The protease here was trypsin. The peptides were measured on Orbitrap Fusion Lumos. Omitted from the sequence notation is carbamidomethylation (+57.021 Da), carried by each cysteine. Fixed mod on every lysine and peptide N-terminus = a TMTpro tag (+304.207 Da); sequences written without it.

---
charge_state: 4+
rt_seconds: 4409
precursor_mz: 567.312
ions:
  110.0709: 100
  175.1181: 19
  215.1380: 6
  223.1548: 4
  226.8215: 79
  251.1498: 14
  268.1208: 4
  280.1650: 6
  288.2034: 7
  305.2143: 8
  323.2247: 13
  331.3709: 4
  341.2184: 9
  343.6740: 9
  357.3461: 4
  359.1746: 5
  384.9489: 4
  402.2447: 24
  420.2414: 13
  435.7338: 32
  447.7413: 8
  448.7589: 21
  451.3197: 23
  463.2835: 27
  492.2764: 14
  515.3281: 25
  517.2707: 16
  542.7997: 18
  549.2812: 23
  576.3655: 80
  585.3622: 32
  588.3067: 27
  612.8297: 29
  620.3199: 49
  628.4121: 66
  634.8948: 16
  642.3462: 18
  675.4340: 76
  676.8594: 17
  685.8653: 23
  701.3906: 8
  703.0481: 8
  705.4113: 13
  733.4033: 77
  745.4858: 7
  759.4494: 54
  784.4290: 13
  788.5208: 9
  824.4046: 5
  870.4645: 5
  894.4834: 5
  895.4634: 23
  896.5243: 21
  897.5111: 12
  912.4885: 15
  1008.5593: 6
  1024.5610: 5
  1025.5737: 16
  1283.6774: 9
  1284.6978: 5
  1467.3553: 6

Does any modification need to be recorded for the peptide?
No reportable modification.

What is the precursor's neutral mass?
Result 2265.219 Da; calc: (m/z − 1.00728) × 4.

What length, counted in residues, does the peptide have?
Residues: 17.

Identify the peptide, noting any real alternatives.
DEALHLTGTQHMLNLLR
ID confidence: 99%
Other candidates: none found

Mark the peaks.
[(110.0709, "immonium H"), (175.1181, "y1"), (215.1380, "LT internal"), (223.1548, "LH-CO internal"), (251.1498, "LH internal"), (288.2034, "y2"), (305.2143, "cleaved tag"), (341.2184, "LNL internal"), (359.1746, "MLN internal"), (420.2414, "b1"), (435.7338, "b5++"), (448.7589, "y7++"), (492.2764, "b6++"), (515.3281, "y4"), (542.7997, "b7++"), (549.2812, "b2"), (612.8297, "b9-H2O++"), (620.3199, "b3"), (628.4121, "y5"), (642.3462, "y11++"), (676.8594, "b10-H2O++"), (685.8653, "b10++"), (705.4113, "a4"), (733.4033, "b4"), (759.4494, "y6"), (870.4645, "b5"), (1024.5610, "y8"), (1283.6774, "y11")]

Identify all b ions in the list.
b1, b2, b3, b4, b5, b6, b7 and b10.

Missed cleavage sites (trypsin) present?
Zero missed sites.

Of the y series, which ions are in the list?
y1, y2, y4, y5, y6, y7, y8 and y11.

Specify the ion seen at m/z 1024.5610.
m/z: 1024.5610 | Ion: y8 | Description: the last 8 residues (QHMLNLLR), charge 1+